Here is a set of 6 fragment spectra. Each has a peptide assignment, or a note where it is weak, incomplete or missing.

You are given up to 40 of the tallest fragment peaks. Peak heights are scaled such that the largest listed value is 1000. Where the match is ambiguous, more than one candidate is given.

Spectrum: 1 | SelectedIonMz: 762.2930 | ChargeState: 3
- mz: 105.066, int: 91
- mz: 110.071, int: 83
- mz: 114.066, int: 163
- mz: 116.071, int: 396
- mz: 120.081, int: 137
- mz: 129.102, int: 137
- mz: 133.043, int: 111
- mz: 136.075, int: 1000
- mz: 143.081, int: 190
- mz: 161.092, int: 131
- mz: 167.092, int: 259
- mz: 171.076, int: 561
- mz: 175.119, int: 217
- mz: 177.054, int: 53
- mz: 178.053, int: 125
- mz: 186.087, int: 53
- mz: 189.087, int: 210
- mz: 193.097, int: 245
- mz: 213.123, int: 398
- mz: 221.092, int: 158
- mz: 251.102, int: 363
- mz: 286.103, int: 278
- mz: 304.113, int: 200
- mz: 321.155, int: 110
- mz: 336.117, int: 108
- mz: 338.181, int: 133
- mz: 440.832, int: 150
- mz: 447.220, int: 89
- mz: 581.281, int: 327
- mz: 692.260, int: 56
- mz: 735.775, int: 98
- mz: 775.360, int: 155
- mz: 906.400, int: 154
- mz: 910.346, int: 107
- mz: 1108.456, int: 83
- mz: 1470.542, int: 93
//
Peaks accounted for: y1+ +R 175.119, y2+ +Y 338.181, y4+ +GW 581.281, y5+ +H(cam) 775.360, y6+ +M 906.400, y8+ +SD 1108.456, y10++ +C(cam)D 692.260, y11+ +S 1470.542, y11++ 735.775, b2+ +ST 189.087, b3+ +D 304.113, y2-NH3+ 321.155, b2-H2O+ 171.076, b3-H2O+ 286.103, a2+ 161.092, int(GAG) 186.087, int(YG-CO) 193.097, int(YG) 221.092, int(YS) 251.102, int(DYG) 336.117, immonium H 110.071, immonium C(cam) 133.043, immonium Y 136.075
Rank 1: STDYGAGYSC(cam)DSDMH(cam)GWYR [75%]

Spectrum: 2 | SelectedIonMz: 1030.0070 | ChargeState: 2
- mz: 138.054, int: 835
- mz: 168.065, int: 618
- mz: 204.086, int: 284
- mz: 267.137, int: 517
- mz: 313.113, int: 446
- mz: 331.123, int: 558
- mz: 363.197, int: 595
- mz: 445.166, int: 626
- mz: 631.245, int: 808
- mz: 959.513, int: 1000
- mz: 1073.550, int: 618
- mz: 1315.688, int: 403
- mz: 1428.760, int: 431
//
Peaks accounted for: y3+ +STR 363.197, y9+ 959.513, y10+ +N 1073.550, y12+ +EI 1315.688, y13+ +L 1428.760, b3+ +(carb)-DTA 331.123, b4+ +N 445.166, b5+ +W 631.245, b3-H2O+ 313.113
Rank 1: (carb)-DTANWLEINPETGVISTR [40%]

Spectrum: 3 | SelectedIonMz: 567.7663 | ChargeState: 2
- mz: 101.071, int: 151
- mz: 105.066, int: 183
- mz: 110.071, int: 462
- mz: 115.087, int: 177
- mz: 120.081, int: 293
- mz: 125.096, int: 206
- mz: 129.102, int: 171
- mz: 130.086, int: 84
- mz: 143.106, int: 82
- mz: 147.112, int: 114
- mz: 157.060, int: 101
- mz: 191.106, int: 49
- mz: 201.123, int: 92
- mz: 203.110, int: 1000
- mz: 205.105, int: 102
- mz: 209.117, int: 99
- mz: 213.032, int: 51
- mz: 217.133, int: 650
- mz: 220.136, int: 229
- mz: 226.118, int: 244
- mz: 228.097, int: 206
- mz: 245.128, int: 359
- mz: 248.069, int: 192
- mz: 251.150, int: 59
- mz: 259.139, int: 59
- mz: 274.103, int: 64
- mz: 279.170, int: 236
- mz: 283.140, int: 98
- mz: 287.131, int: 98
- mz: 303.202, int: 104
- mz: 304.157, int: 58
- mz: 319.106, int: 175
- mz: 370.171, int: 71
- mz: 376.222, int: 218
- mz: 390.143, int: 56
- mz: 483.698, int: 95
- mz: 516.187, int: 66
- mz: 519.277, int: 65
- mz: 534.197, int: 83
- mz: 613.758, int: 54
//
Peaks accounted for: y2+ +FL 279.170, y3+ +P 376.222, b2+ +SC(cam) 248.069, b3+ +A 319.106, b4+ +A 390.143, b6+ +SG 534.197, b6-H2O+ 516.187, immonium Q 101.071, immonium F 120.081
Rank 1: SC(cam)AASGPQPFL [99%]
Mods: carbamidomethylation on C2 | Elemental formula: C49H75N13O16S | Species: Rattus norvegicus

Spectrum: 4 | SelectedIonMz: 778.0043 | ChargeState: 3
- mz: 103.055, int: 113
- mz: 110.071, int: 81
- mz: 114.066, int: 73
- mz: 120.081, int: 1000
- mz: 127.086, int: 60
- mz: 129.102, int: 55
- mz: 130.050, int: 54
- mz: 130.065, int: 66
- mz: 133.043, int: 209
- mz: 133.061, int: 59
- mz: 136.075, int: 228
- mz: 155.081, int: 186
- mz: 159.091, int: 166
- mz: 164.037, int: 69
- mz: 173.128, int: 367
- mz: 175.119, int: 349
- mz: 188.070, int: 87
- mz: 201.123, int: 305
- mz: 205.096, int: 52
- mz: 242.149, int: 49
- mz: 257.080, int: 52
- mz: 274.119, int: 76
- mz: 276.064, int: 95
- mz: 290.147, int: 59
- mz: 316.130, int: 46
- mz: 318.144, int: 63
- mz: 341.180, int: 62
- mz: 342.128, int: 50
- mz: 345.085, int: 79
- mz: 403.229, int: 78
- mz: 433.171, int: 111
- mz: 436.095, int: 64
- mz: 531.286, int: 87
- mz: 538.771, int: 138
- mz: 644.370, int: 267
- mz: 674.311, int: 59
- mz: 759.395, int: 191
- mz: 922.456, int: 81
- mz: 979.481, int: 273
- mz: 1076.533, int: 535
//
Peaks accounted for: y1+ +R 175.119, y2+ +D 290.147, y3+ +L 403.229, y4+ +Q 531.286, y5+ +L 644.370, y6+ +D 759.395, y7+ +Y 922.456, y8+ +G 979.481, y9+ +P 1076.533, y9++ 538.771, b2+ +SL 201.123, b6+ 674.311, b4-H2O+ 341.180, a2+ 173.128, int(PG-CO) 127.086, int(PG) 155.081, int(LQ) 242.149, int(SW) 274.119, int(C(cam)D) 276.064, int(WE) 316.130, int(PGY) 318.144, int(PGYD) 433.171, int(C(cam)DC(cam)) 436.095, immonium F 120.081, immonium C(cam) 133.043, immonium Y 136.075, immonium W 159.091
Rank 1: SLASWEC(cam)DC(cam)FPGYDLQLDR [99%]
Mods: carbamidomethylation on C7 and carbamidomethylation on C9 | Elemental formula: C101H146N26O34S2 | Species: Rattus norvegicus

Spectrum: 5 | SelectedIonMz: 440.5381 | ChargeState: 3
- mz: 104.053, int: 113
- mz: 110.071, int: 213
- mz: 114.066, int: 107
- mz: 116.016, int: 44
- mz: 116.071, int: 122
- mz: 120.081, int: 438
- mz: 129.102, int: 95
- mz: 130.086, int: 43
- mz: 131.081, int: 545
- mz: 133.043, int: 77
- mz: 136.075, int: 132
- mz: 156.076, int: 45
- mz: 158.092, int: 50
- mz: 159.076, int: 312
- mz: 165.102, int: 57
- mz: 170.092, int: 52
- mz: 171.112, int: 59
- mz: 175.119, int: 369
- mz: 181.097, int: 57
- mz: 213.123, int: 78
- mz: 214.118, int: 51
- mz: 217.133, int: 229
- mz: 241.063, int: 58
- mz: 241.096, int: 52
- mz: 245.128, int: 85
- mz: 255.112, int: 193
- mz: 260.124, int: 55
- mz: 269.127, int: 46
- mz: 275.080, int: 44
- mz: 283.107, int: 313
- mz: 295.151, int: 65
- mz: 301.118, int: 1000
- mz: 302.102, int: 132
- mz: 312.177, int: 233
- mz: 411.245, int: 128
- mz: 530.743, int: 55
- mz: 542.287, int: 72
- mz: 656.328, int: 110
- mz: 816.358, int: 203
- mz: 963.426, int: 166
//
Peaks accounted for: y1+ +R 175.119, y2+ +H 312.177, y3+ +V 411.245, y4+ +M 542.287, y5+ +N 656.328, y6+ +C(cam) 816.358, y7+ +F 963.426, y8++ +P 530.743, b2+ +SA 159.076, b3+ +T 260.124, y1-NH3+ 158.092, y2-NH3+ 295.151, a2+ 131.081, int(PF-CO) 217.133, int(PF) 245.128, int(C(cam)N) 275.080, immonium M 104.053, immonium H 110.071, immonium F 120.081, immonium C(cam) 133.043
Rank 1: SATPFC(cam)NMVHR [99%]
Mods: carbamidomethylation on C6 | Elemental formula: C55H86N18O16S2

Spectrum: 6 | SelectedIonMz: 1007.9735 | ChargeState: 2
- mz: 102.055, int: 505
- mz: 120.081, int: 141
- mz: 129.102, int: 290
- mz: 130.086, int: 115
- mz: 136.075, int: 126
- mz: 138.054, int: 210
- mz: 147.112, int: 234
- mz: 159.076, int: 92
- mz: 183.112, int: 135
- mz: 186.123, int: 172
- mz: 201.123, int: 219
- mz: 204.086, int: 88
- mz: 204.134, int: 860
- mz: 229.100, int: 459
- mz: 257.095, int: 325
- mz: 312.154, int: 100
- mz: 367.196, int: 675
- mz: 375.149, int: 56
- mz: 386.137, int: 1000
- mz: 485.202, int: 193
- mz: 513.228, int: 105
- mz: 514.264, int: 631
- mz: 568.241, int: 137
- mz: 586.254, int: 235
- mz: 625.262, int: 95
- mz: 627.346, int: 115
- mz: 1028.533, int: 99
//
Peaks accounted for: y1+ +K 147.112, y2+ +G 204.134, y3+ +Y 367.196, y4+ +F 514.264, y5+ +I 627.346, y9+ 1028.533, b2+ +C(pyrocam)L 257.095, b3+ +E 386.137, b4+ +V 485.202, b5+ +T 586.254, y1-H2O+ 129.102, y1-NH3+ 130.086, y2-H2O+ 186.123, b5-H2O+ 568.241, b6-H2O+ 625.262, a2+ 229.100, int(TG) 159.076, int(VT-H2O) 183.112, int(VT) 201.123, int(TGTD) 375.149, immonium E 102.055, immonium F 120.081, immonium Y 136.075
Rank 1: C(pyrocam)LEVTGTDQSSNLIFYGK [75%]

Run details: Species of origin: Rattus norvegicus. The proteins were cleaved with trypsin.